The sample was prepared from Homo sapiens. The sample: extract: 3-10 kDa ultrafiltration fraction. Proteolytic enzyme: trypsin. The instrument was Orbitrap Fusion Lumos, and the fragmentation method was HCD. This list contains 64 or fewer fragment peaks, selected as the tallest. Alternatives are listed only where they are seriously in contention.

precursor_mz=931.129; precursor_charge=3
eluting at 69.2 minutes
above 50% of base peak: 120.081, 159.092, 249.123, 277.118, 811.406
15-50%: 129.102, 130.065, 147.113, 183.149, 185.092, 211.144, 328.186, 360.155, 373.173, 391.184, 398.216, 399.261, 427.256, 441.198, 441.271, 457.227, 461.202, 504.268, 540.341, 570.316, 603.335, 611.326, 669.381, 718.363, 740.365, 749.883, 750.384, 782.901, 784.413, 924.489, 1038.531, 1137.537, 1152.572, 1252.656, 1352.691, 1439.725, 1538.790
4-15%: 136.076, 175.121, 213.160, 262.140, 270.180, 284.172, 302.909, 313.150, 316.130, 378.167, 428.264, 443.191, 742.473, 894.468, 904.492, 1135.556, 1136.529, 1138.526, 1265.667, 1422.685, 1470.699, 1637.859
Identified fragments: 120.081 is immonium F | 249.123 is a2 | 277.118 is b2 | 811.406 is y7 | 159.092 is immonium W | 1439.725 is y13 | 1152.572 is y10 | 1538.790 is y14 | 1352.691 is y12 | 740.365 is y6 | 461.202 is b4-H2O | 611.326 is y5 | 129.102 is y1-H2O | 147.113 is y1 | 399.261 is int. LVVS | 398.216 is y3 | 1038.531 is y9 | 924.489 is y8 | 360.155 is b3-H2O | 378.167 is b3 | 213.160 is int. LV | 904.492 is y17(2+) | 1265.667 is y11 | 284.172 is y2 | 270.180 is int. GLV | 1637.859 is y15 | 1135.556 is y10-NH3 | 1422.685 is y13-NH3
Interpretation: FETTMTSWGLVVSSINNIAENVNHK
ID confidence: very high
Other contenders: none
Modified residues: none
Theoretical neutral mass: 2790.3647 Da
Share of listed intensity explained: 54%
Bond coverage: 17 of 24
Protein: Cobalamin binding intrinsic factor (CBLIF, P27352)
Protein positions: 359-383
Order not shown by the fragments: F1-E2, T4-W8, G9-L10, N21-V22